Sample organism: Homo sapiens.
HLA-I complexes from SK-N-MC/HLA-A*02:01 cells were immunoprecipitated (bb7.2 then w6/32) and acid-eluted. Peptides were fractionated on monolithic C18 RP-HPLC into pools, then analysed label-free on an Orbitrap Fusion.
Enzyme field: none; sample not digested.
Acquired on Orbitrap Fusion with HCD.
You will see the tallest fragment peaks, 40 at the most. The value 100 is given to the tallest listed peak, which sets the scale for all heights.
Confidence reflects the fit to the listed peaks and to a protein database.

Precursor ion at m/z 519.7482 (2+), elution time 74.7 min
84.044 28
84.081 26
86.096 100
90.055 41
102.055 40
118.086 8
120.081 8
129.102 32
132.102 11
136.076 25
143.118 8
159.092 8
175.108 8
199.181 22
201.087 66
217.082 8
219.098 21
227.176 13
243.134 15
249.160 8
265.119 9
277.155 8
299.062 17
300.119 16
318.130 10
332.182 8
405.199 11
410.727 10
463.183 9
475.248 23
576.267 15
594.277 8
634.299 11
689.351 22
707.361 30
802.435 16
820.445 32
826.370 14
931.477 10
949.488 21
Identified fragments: 118.086 (y1 +V), 175.108 (y2 +G), 405.199 (y4 +ET), 634.299 (b5), 84.044 (imm(E-H2O)), 102.055 (imm(E)), 136.076 (imm(Y)), 159.092 (imm(W))
Ranked matches:
  GQWYVETGV 90%
Mods: none | Elemental formula: C48H67N11O15 | Theoretical neutral mass: 1037.4818 Da | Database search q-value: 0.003 | Source protein: Zinc finger and BTB domain-containing protein 37 (ZBTB37, Q5TC79) | Location: 218-226 | Precursor neutral mass: 1037.482 Da | Residues the ladder does not order: G1-V5, E6-T7
Looks chimeric with: LLSETYLEA (2+, m/z 519.77): 90.055 (y1), 219.098 (y2), 227.176 (b2), 332.182 (y3), 707.361 (b6), 820.445 (b7), 949.488 (b8)